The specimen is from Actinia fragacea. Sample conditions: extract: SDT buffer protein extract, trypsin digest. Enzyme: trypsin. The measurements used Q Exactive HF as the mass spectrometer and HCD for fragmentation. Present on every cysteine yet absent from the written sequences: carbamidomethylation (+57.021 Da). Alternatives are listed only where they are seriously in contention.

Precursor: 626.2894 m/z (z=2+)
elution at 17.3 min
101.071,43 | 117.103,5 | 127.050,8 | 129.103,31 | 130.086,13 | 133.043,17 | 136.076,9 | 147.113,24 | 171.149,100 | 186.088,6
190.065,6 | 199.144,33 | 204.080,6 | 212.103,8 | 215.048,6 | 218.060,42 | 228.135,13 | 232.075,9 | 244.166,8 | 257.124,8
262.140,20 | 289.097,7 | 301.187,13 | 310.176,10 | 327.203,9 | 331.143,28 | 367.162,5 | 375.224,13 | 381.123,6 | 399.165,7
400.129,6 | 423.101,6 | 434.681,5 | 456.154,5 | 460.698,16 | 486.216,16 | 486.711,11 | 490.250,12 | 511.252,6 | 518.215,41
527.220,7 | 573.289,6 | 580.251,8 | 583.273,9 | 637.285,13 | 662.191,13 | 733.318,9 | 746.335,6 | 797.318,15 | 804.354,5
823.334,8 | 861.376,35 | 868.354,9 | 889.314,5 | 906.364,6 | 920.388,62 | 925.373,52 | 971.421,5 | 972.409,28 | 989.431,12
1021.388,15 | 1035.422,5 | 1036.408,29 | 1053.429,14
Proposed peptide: VVQGACM[Oxidation]DLDK
Probability: 99%
Modified residues: oxidation on M7
Formula: C50H86N14O19S2
Calculated monoisotopic mass: 1250.5635 Da
Explained intensity: 64%
Bond coverage: 9 of 10
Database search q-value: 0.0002
Precursor neutral mass: 1250.564 Da
Interpreted peaks:
* 147.113 = y1
* 262.140 = y2
* 375.224 = y3
* 490.250 = y4
* 637.285 = y5
* 797.318 = y6
* 399.165 = y6²⁺
* 868.354 = y7
* 434.681 = y7²⁺
* 925.373 = y8
* 1053.429 = y9
* 527.220 = y9²⁺
* 199.144 = b2
* 327.203 = b3
* 129.103 = y1-H2O
* 130.086 = y1-NH3
* 573.289 = y5-CH4SO
* 733.318 = y6-CH4SO
* 367.162 = y6-CH4SO²⁺
* 804.354 = y7-CH4SO
* 861.376 = y8-CH4SO
* 989.431 = y9-CH4SO
* 1035.422 = y9-H2O
* 1036.408 = y9-NH3
* 518.215 = y9-H2O²⁺
* 310.176 = b3-NH3
* 171.149 = a2
* 186.088 = int(QG)
* 204.080 = int(AC-CO)
* 228.135 = int(VQ)
* 232.075 = int(AC)
* 257.124 = int(QGA)
* 289.097 = int(GAC)
* 423.101 = int(CM[Oxidation]D)
* 101.071 = Imm-Q
* 133.043 = Imm-C(cam)